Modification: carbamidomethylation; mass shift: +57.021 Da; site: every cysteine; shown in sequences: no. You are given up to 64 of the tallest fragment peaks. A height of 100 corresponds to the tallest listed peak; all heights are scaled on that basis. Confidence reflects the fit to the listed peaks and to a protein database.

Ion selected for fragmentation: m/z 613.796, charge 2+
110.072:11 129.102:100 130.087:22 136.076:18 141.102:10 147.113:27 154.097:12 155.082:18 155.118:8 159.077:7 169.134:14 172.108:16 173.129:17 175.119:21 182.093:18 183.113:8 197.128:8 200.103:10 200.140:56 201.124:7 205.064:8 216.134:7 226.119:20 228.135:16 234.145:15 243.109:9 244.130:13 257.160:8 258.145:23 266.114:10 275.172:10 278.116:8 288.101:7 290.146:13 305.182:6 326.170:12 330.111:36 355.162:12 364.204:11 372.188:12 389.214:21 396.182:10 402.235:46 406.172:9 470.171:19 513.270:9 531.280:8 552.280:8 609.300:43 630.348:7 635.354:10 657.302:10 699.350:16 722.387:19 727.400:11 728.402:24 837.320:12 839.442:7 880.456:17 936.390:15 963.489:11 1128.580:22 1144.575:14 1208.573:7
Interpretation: QAM(+15.99)GTIGYNQK (secure)
PTMs: oxidation on M3 | Chemical formula: C51H83N15O18S | Calculated mass: 1225.5761 Da | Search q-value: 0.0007 | Neutral mass: 1225.577 Da
Peak labels:
  129.102 y1-H2O
  130.087 y1-NH3
  136.076 immonium Y
  147.113 y1
  172.108 a2
  182.093 b2-H2O
  200.103 b2
  257.160 y2-H2O
  258.145 y2-NH3
  275.172 y2
  330.111 b3-NH3
  372.188 y3-NH3
  389.214 y3
  406.172 YNQ internal
  552.280 y4
  609.300 y5
  657.302 b7-H2O
  722.387 y6
  880.456 y8
  963.489 y9-CH4SO

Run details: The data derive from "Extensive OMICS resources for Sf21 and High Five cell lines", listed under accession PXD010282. Species in the dataset: Spodoptera frugiperda and Trichoplusia ni. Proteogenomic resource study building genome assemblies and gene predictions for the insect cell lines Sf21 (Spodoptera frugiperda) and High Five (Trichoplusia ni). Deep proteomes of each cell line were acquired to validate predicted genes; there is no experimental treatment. Sample details: strain: Sf21; material: cells; extract: tryptic peptides, high pH reversed-phase prefractionated; method: MaxQuant Andromeda peak list, HCD FTMS. The sample was digested using trypsin. Note that fragments of known charge are reported as if singly charged.